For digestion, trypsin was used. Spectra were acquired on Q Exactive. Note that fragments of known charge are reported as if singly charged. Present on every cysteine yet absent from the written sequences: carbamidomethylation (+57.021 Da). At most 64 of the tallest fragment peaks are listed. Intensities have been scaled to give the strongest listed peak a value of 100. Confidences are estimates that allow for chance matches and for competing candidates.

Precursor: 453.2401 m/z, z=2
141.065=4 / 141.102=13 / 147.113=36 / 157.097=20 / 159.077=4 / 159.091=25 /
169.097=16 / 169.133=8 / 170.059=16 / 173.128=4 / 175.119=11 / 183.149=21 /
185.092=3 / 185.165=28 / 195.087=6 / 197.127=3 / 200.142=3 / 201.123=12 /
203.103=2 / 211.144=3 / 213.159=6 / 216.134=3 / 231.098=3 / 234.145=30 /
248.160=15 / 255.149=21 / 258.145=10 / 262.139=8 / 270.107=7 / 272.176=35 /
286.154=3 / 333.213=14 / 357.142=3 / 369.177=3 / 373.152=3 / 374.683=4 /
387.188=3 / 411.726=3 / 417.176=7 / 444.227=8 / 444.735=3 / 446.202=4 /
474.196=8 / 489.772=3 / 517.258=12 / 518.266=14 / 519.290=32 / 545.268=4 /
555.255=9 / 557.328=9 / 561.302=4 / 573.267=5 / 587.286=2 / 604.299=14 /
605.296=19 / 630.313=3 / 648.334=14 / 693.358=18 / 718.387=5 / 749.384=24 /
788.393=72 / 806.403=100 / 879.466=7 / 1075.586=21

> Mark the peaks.
147.113 y(1) +K
234.145 y(2) +S
333.213 y(3) +V
519.290 y(4) +W
648.334 y(5) +E
749.384 y(6) +T
806.403 y(7) +G
157.097 b(2) +VG
258.145 b(3) +T
387.188 b(4) +E
573.267 b(5) +W
216.134 y(2)-H2O
788.393 y(7)-H2O
369.177 b(4)-H2O
555.255 b(5)-H2O
545.268 a(5)
141.065 int(GT-H2O)
159.077 int(GT)
203.103 int(TE-CO)
231.098 int(TE)
286.154 int(WV)
417.176 int(TEW)
474.196 int(GTEW)
159.091 immonium W

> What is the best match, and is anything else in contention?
{"VGTEWVSK": 0.99}